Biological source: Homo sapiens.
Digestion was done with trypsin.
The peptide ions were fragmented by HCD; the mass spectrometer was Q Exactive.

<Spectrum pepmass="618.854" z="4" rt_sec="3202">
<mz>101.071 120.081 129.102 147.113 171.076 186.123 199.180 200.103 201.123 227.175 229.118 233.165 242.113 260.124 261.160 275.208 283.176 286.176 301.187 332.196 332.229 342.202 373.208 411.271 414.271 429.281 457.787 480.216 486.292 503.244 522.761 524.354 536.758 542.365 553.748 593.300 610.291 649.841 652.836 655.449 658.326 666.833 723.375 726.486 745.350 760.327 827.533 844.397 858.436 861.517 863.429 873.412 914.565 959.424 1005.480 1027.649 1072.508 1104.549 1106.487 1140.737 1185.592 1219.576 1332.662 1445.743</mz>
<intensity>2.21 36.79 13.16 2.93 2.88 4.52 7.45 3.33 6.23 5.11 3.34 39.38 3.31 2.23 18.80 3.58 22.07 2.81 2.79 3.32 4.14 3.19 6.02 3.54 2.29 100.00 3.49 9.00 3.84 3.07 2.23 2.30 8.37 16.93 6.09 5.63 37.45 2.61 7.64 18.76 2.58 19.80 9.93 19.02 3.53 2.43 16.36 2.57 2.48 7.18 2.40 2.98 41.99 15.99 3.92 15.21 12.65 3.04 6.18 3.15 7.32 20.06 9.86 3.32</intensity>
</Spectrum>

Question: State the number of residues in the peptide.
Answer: The peptide is 22 residues long.

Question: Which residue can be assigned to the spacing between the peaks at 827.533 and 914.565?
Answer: Peak-to-peak difference 87.032; matches serine (S), residue mass 87.032.

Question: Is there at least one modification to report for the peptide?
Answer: Yes, carbamidomethylation on C6.

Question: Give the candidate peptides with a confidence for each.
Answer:
1. LFAQQC(+57.02)KEVDILISTALIPGKK: very strong, 99%

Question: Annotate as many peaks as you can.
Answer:
imm. Q 101.071
imm. F 120.081
y1-H2O 129.102
y1 147.113
int GK 186.123
int IL-CO 199.180
int AQ 200.103
int IS 201.123
int IL 227.175
int EV 229.118
a2 233.165
int STA-H2O 242.113
int STA 260.124
b2 261.160
y2 275.208
int PGK 283.176
int TAL 286.176
b3 332.196
y3 332.229
int DIL 342.202
int ISTA 373.208
y4-H2O 411.271
y8^2 414.271
y4 429.281
y9^2 457.787
b8^2 503.244
y5 542.365
b10^2 610.291
y6 655.449
b11-NH3^2 658.326
b11^2 666.833
b12^2 723.375
y7 726.486
y8 827.533
b7-H2O 858.436
y9 914.565
b8 1005.480
y10 1027.649
b9 1104.549
y11 1140.737
b10 1219.576
b11 1332.662
b12 1445.743